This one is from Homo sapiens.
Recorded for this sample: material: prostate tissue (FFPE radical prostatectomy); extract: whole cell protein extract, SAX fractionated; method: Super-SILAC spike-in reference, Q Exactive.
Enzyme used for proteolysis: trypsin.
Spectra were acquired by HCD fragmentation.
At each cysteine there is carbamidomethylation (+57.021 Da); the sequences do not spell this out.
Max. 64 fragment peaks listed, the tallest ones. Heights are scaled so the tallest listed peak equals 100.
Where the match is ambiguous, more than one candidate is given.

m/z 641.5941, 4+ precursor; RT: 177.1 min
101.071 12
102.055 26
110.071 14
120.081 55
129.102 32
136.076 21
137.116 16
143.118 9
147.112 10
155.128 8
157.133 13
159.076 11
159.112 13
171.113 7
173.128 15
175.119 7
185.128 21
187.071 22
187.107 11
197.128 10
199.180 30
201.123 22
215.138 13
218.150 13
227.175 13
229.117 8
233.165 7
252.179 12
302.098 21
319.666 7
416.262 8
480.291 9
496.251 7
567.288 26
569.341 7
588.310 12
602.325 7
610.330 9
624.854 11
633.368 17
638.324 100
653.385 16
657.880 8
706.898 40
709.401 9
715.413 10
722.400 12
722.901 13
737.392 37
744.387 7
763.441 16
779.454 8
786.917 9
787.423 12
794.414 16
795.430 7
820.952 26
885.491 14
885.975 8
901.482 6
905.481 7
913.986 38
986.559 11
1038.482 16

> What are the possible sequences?
1. [Gln->pyro-Glu]-QRVEAAVGEDLFQEAHEVILKAK | 0.99

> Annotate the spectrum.
- 101.071: imm Q
- 102.055: imm E
- 110.071: imm H
- 120.081: imm F
- 129.102: y1-18
- 143.118: internal-AV-28
- 147.112: y1
- 159.076: internal-GE-28
- 171.113: internal-AV
- 187.071: internal-GE
- 199.180: internal-IL-28
- 201.123: y2-17
- 218.150: y2
- 227.175: internal-IL
- 229.117: internal-VE
- 302.098: internal-GED
- 319.666: b6^2
- 496.251: b4
- 567.288: b5
- 610.330: a6
- 624.854: y11-17^2
- 633.368: y11^2
- 638.324: b6
- 706.898: y12^2
- 709.401: a7
- 737.392: b7
- 763.441: y13^2
- 794.414: b8
- 820.952: y14^2
- 913.986: y16^2
- 1038.482: b10

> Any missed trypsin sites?
The sequence shows 2: after R2 and K21.

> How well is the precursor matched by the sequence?
The theoretical m/z is 641.5933, which gives an error of +1.2 ppm.

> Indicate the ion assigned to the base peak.
The ion at m/z 638.324 is b6, corresponding to the first 6 residues (QRVEAA), charge 1+.

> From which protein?
Glutathione S-transferase theta-1 (GSTT1, P30711), residues 196 to 218.